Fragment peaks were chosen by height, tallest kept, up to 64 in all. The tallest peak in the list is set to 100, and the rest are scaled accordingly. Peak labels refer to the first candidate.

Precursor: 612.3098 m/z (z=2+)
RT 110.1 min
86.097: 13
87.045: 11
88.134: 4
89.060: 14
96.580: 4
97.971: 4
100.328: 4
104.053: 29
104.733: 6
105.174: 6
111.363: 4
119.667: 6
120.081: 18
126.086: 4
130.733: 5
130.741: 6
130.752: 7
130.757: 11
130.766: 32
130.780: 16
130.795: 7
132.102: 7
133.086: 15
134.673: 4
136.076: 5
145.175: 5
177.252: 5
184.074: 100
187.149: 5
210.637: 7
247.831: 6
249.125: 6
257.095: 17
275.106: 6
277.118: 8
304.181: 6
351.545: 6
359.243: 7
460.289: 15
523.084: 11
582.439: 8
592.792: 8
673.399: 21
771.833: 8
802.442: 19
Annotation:
| m/z | ion |
|---|---|
| 132.102 | y_1 +L |
| 359.243 | y_3 +RA |
| 460.289 | y_4 +T |
| 673.399 | y_6 +NV |
| 802.442 | y_7 +E |
| 275.106 | b_2 +(ac)-TM |
| 257.095 | b_2-H2O |
| 86.097 | Imm-L/I |
| 104.053 | Imm-M |
| 120.081 | Imm-F |
Best hit: (ac)-TMFENVTRAL 0.99
Modifications: acetylation on the N-terminus | Calculated mass: 1222.6016 Da | Error: +2.8 ppm | Matched intensity: 29% | Bond coverage: 6 of 9 | Taxon: Homo sapiens | Neutral mass: 1222.605 Da | Stretches of unproven order: T1-M2, N5-V6, R8-A9

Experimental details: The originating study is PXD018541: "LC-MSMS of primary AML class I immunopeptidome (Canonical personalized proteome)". Taxon: Homo sapiens. Conditions of this sample: material: leukemic blasts; clinical group: acute myeloid leukemia; extract: MHC class I peptides. The samples were not digested with a protease. MS/MS acquired on Q Exactive HF.